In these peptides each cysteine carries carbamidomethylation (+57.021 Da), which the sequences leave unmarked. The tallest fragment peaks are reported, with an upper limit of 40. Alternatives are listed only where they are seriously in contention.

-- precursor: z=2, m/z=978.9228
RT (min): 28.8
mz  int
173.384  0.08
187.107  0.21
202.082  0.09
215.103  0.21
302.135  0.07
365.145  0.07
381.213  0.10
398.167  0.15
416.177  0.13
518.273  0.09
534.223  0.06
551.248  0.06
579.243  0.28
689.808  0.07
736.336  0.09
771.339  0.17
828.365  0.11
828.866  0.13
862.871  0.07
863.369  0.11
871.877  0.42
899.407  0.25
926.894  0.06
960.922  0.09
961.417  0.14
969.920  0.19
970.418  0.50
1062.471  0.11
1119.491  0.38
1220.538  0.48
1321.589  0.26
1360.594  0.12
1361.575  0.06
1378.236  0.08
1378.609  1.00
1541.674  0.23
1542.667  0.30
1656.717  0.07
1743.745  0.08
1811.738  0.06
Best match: DVSNYGTTGYYW[Dioxidation]HYAK, fairly high
Chemical formula: C90H117N21O29
Calculated mass: 1955.8326 Da
Precursor error: -0.8 ppm
Share of listed intensity explained: 90%
Backbone bonds with an ion: 12 of 15
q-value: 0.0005
Protein: Heme-binding protein A (hbpA, A0A0D8FTQ9)
Residues: 423-438
Annotation: 1378.61 (y11) | 970.42 (precursor-NH3 2+) | 1220.54 (y9) | 871.88 (y14 2+) | 1119.49 (y8) | 1542.67 (y12 M+1) | 579.24 (b5) | 1321.59 (y10) | 899.41 (y6) | 1541.67 (y12) | 215.10 (b2) | 187.11 (a2) | 969.92 (precursor-H2O 2+) | 771.34 (y12 2+) | 398.17 (b4-H2O) | 828.87 (y13 2+ M+1) | 416.18 (b4) | 1360.59 (y11-H2O) | 1062.47 (y7) | 828.37 (y13 2+) | 863.37 (y14-NH3 2+) | 381.21 (y3) | 518.27 (y4) | 736.34 (y5) | 202.08 (internal-SN) | 862.87 (y14-H2O 2+) | 302.14 (b3) | 689.81 (y11 2+) | 365.15 (internal-SNY) | 1361.58 (y11-NH3) | 551.25 (a5)

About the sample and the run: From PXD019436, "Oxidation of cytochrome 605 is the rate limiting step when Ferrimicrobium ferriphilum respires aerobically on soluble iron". The specimen is from Ferrimicrobium acidiphilum DSM 19497. Cells lysed in 1% SDS with sonication, reduced with TCEP, alkylated with iodoacetamide, chloroform-methanol precipitated, trypsin digested, SepPak cleaned, basic reverse phase fractionated into 12 fractions; nano C18 LC on Orbitrap Fusion, DDA HCD. Sample details: strain: DSM 19497; material: cells. The protein sample was treated with trypsin for digestion. How were the spectra acquired? On Orbitrap Fusion, using HCD.